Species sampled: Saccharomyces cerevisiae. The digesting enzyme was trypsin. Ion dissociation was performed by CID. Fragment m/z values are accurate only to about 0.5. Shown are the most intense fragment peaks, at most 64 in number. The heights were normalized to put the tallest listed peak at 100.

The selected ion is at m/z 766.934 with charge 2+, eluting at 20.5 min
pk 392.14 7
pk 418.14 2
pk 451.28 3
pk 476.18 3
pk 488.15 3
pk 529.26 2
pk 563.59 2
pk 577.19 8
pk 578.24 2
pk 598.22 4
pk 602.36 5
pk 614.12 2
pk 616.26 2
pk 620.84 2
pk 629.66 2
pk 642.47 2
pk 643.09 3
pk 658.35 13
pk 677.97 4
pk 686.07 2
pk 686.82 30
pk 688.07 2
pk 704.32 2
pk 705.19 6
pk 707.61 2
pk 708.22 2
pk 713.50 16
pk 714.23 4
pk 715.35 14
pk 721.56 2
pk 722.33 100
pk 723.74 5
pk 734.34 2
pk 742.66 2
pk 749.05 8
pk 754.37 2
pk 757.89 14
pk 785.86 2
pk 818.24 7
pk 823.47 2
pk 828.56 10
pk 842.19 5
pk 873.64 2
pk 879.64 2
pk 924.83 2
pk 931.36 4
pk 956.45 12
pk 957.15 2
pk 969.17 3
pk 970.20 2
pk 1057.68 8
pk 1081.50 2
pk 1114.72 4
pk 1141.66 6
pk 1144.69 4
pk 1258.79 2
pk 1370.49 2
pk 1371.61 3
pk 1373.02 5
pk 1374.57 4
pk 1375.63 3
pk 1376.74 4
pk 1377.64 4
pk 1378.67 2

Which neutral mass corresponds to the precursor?
The neutral mass is 1531.853 Da, from (m/z − 1.00728) × 2.

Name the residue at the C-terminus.
A, that is, alanine.

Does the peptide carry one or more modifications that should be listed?
Yes. Reportable: an iTRAQ 8-plex tag on the N-terminus.

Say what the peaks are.
476.18 y6, 577.19 y7 +T, 705.19 y8 +Q, 818.24 y9 +L, 931.36 y10 +I, 1141.66 y12 +PI, 392.14 b1 +[iTRAQ8plex]-S, 602.36 b3 +PI, 715.35 b4 +I, 828.56 b5 +L, 956.45 b6 +Q, 1057.68 b7 +T, 1144.69 b8 +S, 757.89 precursor-H2O^2+, 578.24 y7 M+1

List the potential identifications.
[iTRAQ8plex]-SPIILQTSNGGAA, 0.99

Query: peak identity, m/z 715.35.
m/z 715.35 represents b4, namely the first 4 residues (SPII), charge 1+.

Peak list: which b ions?
b1, b3, b4, b5, b6, b7 and b8.

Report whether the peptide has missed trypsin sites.
No missed cleavages.

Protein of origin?
Fructose-bisphosphate aldolase (FBA1, P14540), residues 56 to 68.